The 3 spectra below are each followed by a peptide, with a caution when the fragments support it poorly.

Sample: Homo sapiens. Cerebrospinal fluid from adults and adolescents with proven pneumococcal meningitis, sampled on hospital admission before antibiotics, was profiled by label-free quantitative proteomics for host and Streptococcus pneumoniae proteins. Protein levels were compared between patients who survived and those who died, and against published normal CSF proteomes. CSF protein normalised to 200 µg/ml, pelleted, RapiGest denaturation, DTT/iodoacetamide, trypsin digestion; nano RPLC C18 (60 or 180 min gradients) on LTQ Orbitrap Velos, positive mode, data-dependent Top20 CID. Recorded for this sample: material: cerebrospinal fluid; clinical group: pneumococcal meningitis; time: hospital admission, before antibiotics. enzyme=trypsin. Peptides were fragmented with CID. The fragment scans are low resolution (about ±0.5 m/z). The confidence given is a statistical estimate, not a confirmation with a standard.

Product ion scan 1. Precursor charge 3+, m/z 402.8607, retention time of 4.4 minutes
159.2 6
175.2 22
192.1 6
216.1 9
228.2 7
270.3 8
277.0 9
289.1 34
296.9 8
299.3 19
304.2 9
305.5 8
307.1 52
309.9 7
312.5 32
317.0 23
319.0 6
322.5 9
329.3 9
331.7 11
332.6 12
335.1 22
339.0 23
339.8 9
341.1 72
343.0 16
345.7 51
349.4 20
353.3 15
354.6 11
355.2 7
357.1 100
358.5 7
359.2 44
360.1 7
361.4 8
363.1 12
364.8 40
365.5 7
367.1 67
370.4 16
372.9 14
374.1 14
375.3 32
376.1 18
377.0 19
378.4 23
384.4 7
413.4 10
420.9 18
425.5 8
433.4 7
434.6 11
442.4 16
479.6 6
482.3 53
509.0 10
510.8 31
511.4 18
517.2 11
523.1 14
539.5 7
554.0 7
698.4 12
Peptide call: DAH[Carbamidomethyl]KSEVAHR
Probability correct: 40%
Lower-ranked matches: DAHK[Carbamidomethyl]SEVAHR (25%); DAHKSE[Carbamidomethyl]VAHR (10%)
These differ only in where the modification sits.
Peak identities, assuming the first:
y(1): 175.2
y(2): 312.5
y(3)²⁺: 192.1
y(4): 482.3
y(6): 698.4
y(8)²⁺: 510.8
y(8)³⁺: 341.1
y(9)³⁺: 364.8
a(2): 159.2
a(3): 353.3

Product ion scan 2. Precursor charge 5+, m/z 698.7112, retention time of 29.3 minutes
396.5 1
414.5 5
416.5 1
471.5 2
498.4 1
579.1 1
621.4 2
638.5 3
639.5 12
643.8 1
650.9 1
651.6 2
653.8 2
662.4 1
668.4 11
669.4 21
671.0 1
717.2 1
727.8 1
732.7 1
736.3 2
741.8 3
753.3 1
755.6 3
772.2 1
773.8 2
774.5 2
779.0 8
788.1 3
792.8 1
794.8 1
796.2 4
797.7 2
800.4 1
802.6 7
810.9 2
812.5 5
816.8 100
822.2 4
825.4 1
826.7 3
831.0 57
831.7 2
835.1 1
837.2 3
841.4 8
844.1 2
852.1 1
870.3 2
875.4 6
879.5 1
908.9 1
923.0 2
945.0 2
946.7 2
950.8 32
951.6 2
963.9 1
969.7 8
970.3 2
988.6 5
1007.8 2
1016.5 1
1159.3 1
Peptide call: AVGDKLPEC[Carbamidomethyl]E[Carbamidomethyl]ADDGC[Carbamidomethyl]PKPPEIAHGYVEHSVR
Probability correct: 15%
Lower-ranked matches: AVGDKLPEC[Carbamidomethyl]EADD[Carbamidomethyl]GC[Carbamidomethyl]PKPPEIAHGYVEHSVR (10%); AVGDKLPEC[Carbamidomethyl]EAD[Carbamidomethyl]DGC[Carbamidomethyl]PKPPEIAHGYVEHSVR (10%); [Carbamidomethyl]-AVGDKLPEC[Carbamidomethyl]EADDGC[Carbamidomethyl]PKPPEIAHGYVEHSVR (10%)
These differ only in where the modification sits.
Peak identities, assuming the first:
y(14)²⁺: 796.2
y(17)²⁺: 988.6
y(25)³⁺: 969.7
b(17)²⁺: 950.8

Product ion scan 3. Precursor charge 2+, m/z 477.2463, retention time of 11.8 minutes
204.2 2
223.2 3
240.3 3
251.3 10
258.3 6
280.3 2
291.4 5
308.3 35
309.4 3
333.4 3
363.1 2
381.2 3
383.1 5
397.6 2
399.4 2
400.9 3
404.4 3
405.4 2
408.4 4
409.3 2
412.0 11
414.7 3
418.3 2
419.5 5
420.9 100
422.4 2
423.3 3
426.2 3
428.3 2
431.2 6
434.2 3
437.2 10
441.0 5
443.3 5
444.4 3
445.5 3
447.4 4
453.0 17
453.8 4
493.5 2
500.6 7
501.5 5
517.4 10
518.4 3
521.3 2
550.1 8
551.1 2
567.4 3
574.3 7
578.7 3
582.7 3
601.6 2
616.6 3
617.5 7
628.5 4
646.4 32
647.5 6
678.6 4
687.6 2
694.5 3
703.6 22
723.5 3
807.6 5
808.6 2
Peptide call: LH[Carbamidomethyl]ELQEK
Probability correct: 75%
Peak identities:
y(4): 517.4
y(5): 646.4
y(6)²⁺: 420.9
b(2): 308.3
b(3): 437.2
b(6): 807.6
y(5)-H2O: 628.5
y(6)-H2O²⁺: 412.0
a(2): 280.3
y(4)+i: 518.4
y(5)+i: 647.5
b(6)+i: 808.6